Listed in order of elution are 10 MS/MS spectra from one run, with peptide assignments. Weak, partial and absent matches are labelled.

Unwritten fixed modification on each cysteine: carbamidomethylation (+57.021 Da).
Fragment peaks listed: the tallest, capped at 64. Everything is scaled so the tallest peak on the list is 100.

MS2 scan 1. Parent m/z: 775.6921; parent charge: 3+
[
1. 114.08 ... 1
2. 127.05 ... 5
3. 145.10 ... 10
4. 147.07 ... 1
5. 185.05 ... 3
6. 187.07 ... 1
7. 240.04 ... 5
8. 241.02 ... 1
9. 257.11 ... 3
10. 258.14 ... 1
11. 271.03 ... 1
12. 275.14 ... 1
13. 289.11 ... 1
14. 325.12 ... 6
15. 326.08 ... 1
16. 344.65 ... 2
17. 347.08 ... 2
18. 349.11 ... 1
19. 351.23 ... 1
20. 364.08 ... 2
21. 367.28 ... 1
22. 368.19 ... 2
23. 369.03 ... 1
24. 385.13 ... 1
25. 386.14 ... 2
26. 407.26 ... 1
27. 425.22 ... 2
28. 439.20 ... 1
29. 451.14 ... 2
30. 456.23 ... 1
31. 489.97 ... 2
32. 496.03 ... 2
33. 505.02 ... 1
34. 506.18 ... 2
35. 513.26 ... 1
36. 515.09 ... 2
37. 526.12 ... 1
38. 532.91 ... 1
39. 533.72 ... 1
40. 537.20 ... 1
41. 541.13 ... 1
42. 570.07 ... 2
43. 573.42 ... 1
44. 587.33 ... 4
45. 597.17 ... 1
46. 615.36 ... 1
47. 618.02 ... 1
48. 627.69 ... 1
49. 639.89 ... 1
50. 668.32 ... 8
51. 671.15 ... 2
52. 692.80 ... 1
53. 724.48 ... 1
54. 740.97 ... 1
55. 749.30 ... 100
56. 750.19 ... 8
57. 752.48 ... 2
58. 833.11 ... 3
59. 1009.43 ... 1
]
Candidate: no confident match

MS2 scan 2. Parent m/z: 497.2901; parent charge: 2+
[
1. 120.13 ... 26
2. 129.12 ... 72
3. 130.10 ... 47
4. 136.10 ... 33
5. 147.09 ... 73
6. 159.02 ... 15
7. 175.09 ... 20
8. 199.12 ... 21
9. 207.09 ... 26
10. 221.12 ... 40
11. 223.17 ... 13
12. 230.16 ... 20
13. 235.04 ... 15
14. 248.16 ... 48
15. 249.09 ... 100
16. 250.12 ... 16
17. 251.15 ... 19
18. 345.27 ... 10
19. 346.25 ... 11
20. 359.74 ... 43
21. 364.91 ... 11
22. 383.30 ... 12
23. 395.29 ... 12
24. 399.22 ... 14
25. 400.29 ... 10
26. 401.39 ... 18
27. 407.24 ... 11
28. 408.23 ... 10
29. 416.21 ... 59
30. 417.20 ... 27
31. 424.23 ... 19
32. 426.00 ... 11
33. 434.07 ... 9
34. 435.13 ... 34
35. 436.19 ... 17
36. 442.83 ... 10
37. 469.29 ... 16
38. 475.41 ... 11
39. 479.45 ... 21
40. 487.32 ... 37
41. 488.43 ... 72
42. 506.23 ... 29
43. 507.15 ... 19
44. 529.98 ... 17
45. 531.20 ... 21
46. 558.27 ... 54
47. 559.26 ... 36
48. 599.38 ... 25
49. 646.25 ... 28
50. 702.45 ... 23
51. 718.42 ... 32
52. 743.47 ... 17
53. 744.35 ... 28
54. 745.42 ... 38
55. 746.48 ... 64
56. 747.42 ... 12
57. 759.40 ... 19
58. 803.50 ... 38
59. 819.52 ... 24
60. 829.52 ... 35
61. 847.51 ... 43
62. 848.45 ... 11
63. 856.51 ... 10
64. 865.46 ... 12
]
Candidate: LLRDTFTK 0.80
Marked peaks: y1 147.09, y1-H2O 129.12, prec-H2O++ 488.43, b6 746.48, y2 248.16, b7 847.51, b7-H2O 829.52, imm F 120.13, b5 599.38, a2 199.12, y2-H2O 230.16, b6 isotope 747.42, b3 383.30, y3 395.29, b7 isotope 848.45

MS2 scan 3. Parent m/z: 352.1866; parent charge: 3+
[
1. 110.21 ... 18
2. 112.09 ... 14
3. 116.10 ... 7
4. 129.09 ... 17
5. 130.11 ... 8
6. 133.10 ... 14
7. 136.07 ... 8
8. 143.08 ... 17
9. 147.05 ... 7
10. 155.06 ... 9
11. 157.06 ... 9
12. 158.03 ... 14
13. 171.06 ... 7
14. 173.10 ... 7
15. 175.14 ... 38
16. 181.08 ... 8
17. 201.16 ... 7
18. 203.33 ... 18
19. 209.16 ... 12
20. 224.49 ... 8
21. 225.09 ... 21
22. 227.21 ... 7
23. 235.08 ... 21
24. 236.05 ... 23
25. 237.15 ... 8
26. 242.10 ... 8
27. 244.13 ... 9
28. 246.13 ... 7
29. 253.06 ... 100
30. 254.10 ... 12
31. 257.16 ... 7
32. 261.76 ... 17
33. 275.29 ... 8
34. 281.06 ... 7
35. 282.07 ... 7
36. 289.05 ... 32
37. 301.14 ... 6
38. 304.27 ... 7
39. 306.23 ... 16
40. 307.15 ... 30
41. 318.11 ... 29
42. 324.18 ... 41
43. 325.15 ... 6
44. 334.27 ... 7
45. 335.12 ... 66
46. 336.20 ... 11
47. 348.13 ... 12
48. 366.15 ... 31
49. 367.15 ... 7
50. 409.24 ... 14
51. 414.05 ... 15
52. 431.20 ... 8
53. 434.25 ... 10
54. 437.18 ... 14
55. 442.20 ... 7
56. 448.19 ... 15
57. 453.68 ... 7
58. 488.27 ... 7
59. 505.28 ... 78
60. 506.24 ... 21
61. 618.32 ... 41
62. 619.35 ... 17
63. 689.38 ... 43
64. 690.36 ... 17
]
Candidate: IDHALGLCR 0.98
Calculated mass: 1053.5389 Da
Bonds covered: 7 of 8
Marked peaks: y4++ 253.06, y4 505.28, y2 335.12, y6 689.38, y5 618.32, y1 175.14, b3 366.15, y2-NH3 318.11, y4 isotope 506.24, y5 isotope 619.35, y6 isotope 690.36, y7++ 414.05, y3 448.19, y1-NH3 158.03, b4 437.18, b3-H2O 348.13, y1-H2O 157.06, y3-NH3 431.20, b6++ 304.27, b3 isotope 367.15, a2 201.16

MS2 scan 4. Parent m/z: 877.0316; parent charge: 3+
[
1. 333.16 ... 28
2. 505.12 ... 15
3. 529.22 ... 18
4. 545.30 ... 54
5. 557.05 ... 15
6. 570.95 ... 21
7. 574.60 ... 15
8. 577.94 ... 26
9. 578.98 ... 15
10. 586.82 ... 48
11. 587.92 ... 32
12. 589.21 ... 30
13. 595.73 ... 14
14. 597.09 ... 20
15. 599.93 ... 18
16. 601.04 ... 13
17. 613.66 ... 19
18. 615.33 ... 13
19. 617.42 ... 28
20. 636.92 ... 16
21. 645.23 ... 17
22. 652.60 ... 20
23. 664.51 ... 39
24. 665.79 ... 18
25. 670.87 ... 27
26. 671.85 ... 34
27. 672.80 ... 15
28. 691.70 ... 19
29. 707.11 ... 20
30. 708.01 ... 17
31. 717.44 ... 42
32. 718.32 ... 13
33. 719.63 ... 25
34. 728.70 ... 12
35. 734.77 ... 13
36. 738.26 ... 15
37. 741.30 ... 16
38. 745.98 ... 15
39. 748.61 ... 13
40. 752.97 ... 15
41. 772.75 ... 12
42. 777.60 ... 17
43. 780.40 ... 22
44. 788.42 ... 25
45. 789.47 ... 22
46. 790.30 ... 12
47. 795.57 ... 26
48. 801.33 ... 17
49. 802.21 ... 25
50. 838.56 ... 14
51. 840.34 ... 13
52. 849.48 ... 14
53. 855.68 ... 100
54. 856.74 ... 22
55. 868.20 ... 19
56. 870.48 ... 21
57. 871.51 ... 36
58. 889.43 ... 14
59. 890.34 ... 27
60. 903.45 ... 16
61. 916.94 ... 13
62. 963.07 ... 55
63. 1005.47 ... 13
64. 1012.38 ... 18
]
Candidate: not identified

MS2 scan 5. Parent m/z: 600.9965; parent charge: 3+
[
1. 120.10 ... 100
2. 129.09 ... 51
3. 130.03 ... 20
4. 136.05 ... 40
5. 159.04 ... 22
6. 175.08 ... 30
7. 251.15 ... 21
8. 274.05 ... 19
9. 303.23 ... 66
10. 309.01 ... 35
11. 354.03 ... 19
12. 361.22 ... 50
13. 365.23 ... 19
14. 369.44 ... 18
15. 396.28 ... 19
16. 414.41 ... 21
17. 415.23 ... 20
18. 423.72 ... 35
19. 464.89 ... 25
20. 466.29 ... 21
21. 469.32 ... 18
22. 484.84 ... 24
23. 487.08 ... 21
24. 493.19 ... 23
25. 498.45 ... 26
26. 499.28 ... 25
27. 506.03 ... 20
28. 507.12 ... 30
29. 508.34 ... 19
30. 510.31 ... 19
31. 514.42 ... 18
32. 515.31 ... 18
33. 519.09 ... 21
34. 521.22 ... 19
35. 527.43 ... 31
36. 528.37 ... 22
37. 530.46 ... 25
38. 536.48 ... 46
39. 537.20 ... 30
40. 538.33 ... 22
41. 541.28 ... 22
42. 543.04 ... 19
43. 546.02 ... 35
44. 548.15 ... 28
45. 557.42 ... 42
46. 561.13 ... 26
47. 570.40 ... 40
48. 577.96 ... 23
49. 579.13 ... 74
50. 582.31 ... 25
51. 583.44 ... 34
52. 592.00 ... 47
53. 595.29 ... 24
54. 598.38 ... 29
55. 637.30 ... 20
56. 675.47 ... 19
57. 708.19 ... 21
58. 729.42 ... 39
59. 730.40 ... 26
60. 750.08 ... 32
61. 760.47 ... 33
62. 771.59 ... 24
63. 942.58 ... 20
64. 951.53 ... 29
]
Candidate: GRPSTVMVNVTLKDQR 0.85
Calculated mass: 1799.9676 Da
Bonds covered: 7 of 15
Marked peaks: y2 303.23, b7 729.42, y6 760.47, b14++ 750.08, y9++ 537.20, y1 175.08, b6 598.38, y15+++ 582.31, prec-H2O+++ 595.29, b9 942.58, b10++ 521.22, b7++ 365.23

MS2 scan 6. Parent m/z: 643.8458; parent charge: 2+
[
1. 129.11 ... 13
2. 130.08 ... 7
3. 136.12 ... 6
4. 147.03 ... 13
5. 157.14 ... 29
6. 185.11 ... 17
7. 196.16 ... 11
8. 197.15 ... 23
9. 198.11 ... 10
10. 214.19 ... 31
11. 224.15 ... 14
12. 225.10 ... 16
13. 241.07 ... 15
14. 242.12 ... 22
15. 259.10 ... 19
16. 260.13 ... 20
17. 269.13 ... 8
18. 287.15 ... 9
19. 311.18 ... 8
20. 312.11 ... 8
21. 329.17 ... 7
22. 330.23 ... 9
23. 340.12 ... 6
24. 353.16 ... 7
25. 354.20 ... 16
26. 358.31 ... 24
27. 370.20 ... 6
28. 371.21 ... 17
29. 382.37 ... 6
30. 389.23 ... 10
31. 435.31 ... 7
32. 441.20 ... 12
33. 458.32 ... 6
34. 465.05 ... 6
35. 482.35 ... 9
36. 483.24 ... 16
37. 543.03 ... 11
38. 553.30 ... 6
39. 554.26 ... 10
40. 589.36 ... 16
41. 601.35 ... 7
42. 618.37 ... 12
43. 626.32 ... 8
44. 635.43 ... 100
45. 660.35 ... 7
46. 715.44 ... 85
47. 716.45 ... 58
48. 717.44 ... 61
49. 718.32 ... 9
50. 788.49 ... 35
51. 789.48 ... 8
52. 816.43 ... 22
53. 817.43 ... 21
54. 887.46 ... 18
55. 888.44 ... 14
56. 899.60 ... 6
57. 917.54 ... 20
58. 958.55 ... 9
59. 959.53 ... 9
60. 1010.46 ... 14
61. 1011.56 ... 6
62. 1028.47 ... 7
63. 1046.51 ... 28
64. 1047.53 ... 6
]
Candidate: AIGSAATPPAGFAR 0.98
Calculated mass: 1285.6779 Da
Bonds covered: 7 of 13
Marked peaks: y7 715.44, a3 214.19, a2 or y1-H2O 157.14, y7++ 358.31, b3 242.12, y8 816.43, y9 887.46, b2 185.11, b3-H2O 224.15, y6 618.37, b7-H2O 554.26, y10 958.55, b4-H2O 311.18, y11-NH3 1028.47, b4 329.17, y9-H2O++ 435.31, y6-NH3 601.35

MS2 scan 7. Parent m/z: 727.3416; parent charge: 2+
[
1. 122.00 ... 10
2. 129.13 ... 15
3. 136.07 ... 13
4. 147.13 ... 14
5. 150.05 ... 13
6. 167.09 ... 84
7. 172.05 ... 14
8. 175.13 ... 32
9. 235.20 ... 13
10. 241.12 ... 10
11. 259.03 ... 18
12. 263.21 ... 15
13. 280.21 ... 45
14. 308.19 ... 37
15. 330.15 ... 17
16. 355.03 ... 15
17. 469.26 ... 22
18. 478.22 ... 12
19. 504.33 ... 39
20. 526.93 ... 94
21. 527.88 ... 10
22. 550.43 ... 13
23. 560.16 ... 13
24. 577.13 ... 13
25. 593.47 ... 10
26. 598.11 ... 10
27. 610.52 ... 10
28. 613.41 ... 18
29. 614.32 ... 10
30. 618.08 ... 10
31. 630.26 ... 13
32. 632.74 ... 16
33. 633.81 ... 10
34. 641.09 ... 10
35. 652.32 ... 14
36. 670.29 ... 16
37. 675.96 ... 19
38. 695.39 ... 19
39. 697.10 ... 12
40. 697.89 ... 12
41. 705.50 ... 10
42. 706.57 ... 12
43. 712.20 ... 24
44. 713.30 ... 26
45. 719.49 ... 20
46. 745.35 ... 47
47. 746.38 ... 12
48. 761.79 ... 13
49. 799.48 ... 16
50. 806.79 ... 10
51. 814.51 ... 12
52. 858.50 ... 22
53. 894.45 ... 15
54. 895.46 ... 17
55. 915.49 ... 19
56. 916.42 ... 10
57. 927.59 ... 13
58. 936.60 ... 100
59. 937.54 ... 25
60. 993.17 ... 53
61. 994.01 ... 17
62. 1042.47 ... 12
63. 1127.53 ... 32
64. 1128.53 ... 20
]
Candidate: no peptide assigned

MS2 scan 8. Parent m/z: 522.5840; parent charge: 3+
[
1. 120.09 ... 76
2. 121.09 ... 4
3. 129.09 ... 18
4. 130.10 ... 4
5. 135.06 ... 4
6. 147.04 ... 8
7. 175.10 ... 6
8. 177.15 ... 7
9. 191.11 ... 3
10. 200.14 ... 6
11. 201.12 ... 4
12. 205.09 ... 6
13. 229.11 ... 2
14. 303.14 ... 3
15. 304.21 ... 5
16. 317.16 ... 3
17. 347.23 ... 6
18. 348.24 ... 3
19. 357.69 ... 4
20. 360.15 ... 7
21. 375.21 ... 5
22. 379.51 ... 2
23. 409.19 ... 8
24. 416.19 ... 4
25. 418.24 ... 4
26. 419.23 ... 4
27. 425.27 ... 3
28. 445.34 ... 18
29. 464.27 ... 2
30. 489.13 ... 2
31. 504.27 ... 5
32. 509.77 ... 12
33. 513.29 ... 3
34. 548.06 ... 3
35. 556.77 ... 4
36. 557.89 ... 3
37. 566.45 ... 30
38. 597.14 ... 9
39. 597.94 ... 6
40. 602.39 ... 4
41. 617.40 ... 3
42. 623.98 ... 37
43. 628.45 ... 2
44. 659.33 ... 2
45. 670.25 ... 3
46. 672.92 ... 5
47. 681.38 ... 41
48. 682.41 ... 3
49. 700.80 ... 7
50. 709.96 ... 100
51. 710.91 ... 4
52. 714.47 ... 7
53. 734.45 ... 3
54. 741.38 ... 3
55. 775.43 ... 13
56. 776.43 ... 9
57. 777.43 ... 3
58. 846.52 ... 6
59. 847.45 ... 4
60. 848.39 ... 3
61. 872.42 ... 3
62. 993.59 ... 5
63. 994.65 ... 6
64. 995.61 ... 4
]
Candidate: FGDDLEMRLEGQR 0.99
Calculated mass: 1564.7304 Da
Bonds covered: 11 of 12
Marked peaks: y12++ 709.96, imm F 120.09, y11++ 681.38, y10++ 623.98, y9++ 566.45, y7++ 445.34, y8++ 509.77, a2 177.15, y3 360.15, b2 205.09, y1 175.10, y5 602.39, y2 303.14, y4 489.13

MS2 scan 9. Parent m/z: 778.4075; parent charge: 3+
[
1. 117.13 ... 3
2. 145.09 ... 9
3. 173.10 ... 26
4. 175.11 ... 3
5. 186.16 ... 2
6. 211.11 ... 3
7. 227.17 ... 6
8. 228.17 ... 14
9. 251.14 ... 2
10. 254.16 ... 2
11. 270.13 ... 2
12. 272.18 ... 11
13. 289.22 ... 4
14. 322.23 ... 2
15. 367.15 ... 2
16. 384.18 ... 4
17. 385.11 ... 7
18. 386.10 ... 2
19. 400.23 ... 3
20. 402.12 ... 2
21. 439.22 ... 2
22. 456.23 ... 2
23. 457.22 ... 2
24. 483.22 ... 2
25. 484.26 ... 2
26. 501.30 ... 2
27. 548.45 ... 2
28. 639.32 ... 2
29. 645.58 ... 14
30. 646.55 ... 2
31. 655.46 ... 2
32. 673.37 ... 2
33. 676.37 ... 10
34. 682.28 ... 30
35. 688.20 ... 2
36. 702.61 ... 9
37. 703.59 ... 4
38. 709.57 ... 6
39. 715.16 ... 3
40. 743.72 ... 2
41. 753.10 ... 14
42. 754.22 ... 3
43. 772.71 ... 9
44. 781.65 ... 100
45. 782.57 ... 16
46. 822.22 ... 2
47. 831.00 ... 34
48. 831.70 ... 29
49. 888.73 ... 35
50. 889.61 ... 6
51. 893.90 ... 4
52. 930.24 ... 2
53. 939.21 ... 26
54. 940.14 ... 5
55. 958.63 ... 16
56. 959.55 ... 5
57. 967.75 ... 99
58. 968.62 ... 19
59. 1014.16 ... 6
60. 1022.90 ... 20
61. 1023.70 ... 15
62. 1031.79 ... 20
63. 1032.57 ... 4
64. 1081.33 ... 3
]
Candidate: TAVQGTDVGTNPAVMAAIAAYRR 0.99
Calculated mass: 2332.1958 Da
Bonds covered: 10 of 22
Marked peaks: y15++ 781.65, y19++ 967.75, y17++ 888.73, y16++ 831.00, y20-H2O+++ 682.28, b2 173.10, y18++ 939.21, y9 or y20-H2O++ 1022.90, y20++ 1031.79, y19-H2O++ 958.63, y14++ 753.10, y12++ or y19+++ 645.58, b3 272.18, y13++ 702.61, a2 145.09, b4 400.23, y1 175.11, y21++ 1081.33, y16-H2O++ 822.22

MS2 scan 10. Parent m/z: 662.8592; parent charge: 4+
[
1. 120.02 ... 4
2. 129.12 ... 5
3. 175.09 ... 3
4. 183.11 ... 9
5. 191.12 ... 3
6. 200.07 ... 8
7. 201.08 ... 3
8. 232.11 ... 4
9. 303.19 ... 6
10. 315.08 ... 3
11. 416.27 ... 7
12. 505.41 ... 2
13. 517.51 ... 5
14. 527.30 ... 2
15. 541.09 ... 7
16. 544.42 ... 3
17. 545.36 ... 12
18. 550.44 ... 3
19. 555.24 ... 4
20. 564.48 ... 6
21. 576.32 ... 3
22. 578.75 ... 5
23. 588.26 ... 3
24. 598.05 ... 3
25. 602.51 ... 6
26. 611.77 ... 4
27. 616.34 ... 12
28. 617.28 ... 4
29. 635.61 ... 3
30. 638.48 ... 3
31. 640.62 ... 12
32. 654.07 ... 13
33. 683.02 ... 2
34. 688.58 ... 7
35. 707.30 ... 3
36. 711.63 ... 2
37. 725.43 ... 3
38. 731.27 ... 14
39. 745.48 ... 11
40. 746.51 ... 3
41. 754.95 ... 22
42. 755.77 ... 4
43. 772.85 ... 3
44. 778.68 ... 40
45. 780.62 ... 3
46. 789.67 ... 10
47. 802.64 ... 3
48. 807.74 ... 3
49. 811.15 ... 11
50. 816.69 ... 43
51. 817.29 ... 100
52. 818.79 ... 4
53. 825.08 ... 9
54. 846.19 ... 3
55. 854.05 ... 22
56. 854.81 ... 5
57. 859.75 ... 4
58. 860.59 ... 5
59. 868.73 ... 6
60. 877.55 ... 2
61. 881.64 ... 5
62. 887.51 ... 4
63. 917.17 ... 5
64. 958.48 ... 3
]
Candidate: FAGGKPLEHEKVQGVIAAAEAELAGR 0.99
Calculated mass: 2647.4082 Da
Bonds covered: 12 of 25
Marked peaks: y8 816.69, b14-H2O++ or b14-NH3++ 731.27, y6 616.34, y5 545.36, y7 745.48, y24+++ 811.15, b15++ 789.67, y4 416.27, y3 303.19, b17++ 881.64, b18++ 917.17, y9 887.51, y2 232.11, y6 isotope 617.28, y7 isotope 746.51, y1 175.09, y10 958.48, a2 191.12, b16++ 846.19

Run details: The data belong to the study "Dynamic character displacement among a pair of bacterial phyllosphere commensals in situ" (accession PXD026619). The study's record names Rhizobium sp. Leaf68 and Sphingomonas sp. Leaf257. The peptides result from digestion with trypsin. Fragmentation was carried out by HCD, with Orbitrap Fusion as the instrument. Fragments were measured at unit resolution, so match them within 0.5 m/z.